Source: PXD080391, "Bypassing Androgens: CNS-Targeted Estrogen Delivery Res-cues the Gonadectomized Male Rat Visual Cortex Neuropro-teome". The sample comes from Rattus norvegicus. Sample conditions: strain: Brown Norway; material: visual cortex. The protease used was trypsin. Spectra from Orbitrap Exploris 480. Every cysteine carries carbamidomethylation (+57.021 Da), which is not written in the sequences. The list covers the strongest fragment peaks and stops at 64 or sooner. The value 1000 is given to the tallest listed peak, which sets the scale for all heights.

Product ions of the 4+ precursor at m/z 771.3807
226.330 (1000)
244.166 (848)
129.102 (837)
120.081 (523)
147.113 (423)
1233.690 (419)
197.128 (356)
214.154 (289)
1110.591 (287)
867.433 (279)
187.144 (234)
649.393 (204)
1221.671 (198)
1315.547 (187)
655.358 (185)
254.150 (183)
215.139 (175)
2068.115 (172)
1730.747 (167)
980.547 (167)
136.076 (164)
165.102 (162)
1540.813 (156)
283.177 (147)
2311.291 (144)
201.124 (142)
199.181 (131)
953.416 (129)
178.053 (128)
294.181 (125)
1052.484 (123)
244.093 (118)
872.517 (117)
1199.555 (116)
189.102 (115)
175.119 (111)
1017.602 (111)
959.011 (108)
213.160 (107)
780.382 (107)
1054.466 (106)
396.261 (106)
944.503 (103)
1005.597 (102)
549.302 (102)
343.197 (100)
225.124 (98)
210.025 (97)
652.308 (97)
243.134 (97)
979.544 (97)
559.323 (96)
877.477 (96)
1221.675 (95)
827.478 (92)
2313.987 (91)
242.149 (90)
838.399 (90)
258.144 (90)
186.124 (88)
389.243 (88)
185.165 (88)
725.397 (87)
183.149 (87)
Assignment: QLENLEQQKYDDEDISEDIKFLLEK
Assignment confidence: 90%
Close rivals: n/a
Formula: C135H212N32O50
Calculated mass: 3081.5030 Da
Error: -3.0 ppm
Share of listed intensity explained: 30%
Bond coverage: 7 of 24
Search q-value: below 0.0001
Protein: V-type proton ATPase subunit H (Atp6v1h, A0A8I5ZWI2)
Protein positions: 317-341
Measured neutral mass: 3081.494 Da
Order not shown by the fragments: Q1-L2, E3-E13, D14-I15, S16-E17, D18-K20, F21-L22, L23-E24
Ion assignments: 129.10: y1-H2O, 120.08: imm. F, 147.11: y1, 214.15: a2, 649.39: y5, 1221.67: y10, 1730.75: b14-H2O, 136.08: imm. Y, 1005.60: y8, 343.20: a3, 225.12: b2-NH3, 242.15: b2, 838.40: b7-NH3, 258.14: y2-H2O, 389.24: y3, 725.40: y12^2